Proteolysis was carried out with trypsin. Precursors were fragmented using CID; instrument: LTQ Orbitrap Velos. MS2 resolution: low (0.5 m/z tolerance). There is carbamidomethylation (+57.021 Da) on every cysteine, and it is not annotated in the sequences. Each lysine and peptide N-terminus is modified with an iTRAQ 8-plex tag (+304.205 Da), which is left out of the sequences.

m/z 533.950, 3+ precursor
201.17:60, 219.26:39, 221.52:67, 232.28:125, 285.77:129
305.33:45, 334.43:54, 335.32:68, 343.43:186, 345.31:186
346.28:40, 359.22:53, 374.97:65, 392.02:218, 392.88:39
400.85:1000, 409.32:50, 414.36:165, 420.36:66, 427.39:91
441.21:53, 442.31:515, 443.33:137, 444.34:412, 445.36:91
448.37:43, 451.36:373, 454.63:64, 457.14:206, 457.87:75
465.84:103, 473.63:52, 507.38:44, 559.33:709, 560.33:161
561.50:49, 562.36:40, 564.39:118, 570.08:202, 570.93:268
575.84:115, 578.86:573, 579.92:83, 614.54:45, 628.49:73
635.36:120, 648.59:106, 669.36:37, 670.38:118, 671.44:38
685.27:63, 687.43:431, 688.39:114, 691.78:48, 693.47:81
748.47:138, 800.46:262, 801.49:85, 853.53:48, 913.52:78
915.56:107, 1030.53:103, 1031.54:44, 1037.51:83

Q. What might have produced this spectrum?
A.
- HQDDLQDVIGR (secure)

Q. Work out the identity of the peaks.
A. 232.28: y2 | 285.77: b2²⁺ | 335.32: y6-H2O²⁺ | 343.43: b3²⁺ | 345.31: y3 | 400.85: y7²⁺ or b4²⁺ | 414.36: a1 | 427.39: y4-NH3 | 442.31: b1 | 443.33: b1 M+1 | 444.34: y4 | 445.36: y4 M+1 | 448.37: b5-H2O²⁺ | 457.14: b5²⁺ | 559.33: y5 | 560.33: y5 M+1 | 578.86: b7²⁺ | 628.49: b8²⁺ | 669.36: y6-H2O | 670.38: y6-NH3 | 671.44: y6-NH3 M+1 | 687.43: y6 | 688.39: y6 M+1 | 800.46: b4 or y7 | 913.52: b5 | 915.56: y8 | 1030.53: y9 | 1031.54: y9 M+1

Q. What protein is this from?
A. Deoxyribonuclease TATDN1 (Tatdn1, A0A8I6AHP3, Rattus norvegicus), residues 28 to 38; number of other genes with the same peptide: 1.

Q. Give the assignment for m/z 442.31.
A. The signal at m/z 442.31 corresponds to b1, namely the first residue (H), charge 1+.

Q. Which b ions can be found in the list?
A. b1, b2, b3, b5, b7 and b8.